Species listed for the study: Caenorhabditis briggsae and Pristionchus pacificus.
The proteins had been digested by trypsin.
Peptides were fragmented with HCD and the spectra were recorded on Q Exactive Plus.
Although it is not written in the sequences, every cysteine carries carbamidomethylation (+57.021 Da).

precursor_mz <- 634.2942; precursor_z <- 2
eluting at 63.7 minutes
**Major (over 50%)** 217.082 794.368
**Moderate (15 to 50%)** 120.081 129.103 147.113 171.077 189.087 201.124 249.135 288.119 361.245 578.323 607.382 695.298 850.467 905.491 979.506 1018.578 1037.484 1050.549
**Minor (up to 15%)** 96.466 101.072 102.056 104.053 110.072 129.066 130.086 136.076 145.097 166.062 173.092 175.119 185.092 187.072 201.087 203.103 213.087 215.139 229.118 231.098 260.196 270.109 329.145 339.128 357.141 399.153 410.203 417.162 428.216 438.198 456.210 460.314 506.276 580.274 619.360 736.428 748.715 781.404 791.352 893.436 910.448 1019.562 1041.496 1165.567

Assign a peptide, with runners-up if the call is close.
{"ETGSVVDEFER": 0.99}

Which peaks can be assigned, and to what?
ion	m/z
a(1)	102.056
imm(F)	120.081
y(1)	175.119
a(2)	203.103
b(2)-18	213.087
b(2)	231.098
b(3)-18	270.109
b(3)	288.119
b(4)-18	357.141
b(5)-18	456.210
y(4)	580.274
y(5)	695.298
y(6)	794.368
y(7)	893.436
y(9)	1037.484